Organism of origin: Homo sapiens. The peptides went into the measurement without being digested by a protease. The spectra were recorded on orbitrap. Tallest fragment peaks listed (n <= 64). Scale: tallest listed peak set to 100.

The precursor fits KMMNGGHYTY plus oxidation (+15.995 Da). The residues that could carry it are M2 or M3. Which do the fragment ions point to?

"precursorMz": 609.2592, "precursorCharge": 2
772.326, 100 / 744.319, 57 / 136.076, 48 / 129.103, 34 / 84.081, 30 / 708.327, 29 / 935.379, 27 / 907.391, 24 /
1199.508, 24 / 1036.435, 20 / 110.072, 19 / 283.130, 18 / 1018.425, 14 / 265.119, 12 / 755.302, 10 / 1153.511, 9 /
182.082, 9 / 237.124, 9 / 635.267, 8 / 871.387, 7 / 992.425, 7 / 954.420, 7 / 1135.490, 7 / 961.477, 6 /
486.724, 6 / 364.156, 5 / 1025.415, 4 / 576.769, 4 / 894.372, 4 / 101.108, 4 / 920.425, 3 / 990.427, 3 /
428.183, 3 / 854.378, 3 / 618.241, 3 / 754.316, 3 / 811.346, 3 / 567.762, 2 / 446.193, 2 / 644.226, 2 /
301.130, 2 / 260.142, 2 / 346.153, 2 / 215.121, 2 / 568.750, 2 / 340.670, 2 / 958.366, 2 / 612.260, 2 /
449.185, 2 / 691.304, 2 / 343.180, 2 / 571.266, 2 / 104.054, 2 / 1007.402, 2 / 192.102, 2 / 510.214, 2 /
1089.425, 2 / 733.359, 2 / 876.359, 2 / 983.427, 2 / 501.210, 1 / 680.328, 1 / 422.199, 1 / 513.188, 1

Take b2 at 260.142 and y8 at 958.366: this evidence fits M3 and not M2. The modification sits at M3, so the peptide is KMM[Oxidation]NGGHYTY.

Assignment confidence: 0.98
What each peak is:
  182.082 y1
  283.130 y2
  446.193 y3
  811.346 y7
  958.366 y8
  1089.425 y9
  260.142 b2
  635.267 b6
  772.326 b7
  935.379 b8
  1036.435 b9
  265.119 y2-H2O
  428.183 y3-H2O
  894.372 y8-CH4SO
  1025.415 y9-CH4SO
  343.180 b3-CH4SO
  571.266 b6-CH4SO
  618.241 b6-NH3
  708.327 b7-CH4SO
  754.316 b7-H2O
  755.302 b7-NH3
  871.387 b8-CH4SO
  1018.425 b9-H2O
  510.214 b9-NH3²⁺
  101.108 a1
  907.391 a8
  301.130 internal-HY
  84.081 imm. K-NH3
  104.054 imm. M
  110.072 imm. H
  136.076 imm. Y